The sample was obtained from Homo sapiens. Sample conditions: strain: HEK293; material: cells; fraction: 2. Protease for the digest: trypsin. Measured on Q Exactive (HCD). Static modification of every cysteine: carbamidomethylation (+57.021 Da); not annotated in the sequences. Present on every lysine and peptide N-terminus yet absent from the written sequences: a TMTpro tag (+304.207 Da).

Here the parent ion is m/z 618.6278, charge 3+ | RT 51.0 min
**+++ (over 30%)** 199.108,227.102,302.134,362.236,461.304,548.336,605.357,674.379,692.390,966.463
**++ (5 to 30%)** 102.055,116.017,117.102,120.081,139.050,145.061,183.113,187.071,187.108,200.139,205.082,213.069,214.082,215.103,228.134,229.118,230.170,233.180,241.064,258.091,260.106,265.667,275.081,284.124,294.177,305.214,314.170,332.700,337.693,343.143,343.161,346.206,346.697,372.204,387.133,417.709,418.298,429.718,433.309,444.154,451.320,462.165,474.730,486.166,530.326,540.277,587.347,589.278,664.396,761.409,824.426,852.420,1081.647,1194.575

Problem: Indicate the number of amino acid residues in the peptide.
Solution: 15 amino acid residues.

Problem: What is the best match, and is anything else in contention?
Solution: GVSGSCNIDVVCPEG, firm

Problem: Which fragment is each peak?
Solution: 205.082 [y2+], 302.134 [y3+], 462.165 [y4+], 362.236 [b1+], 461.304 [b2+], 548.336 [b3+], 605.357 [b4+], 692.390 [b5+], 852.420 [b6+], 966.463 [b7+], 1194.575 [b9+], 187.071 [y2-H2O+], 284.124 [y3-H2O+], 444.154 [y4-H2O+], 530.326 [b3-H2O+], 587.347 [b4-H2O+], 674.379 [b5-H2O+], 433.309 [a2+], 664.396 [a5+], 824.426 [a6+], 145.061 [SG internal], 187.108 [VS internal], 199.108 [PE-CO internal], 200.139 [NI-CO internal], 215.103 [DV internal], 227.102 [PE internal], 228.134 [NI internal], 229.118 [ID internal], 258.091 [CP internal], 260.106 [VC internal], 275.081 [CN internal], 314.170 [DVV internal], 343.161 [NID internal], 387.133 [CPE internal], 102.055 [E immonium], 305.214 [intact tag]

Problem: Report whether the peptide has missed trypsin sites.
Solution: Count: 0.

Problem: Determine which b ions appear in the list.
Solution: b1, b2, b3, b4, b5, b6, b7 and b9.

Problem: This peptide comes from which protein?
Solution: Lysyl endopeptidase (Q7M135, Lysobacter enzymogenes), residues 1 to 15; the same sequence is also encoded elsewhere (other genes: 1).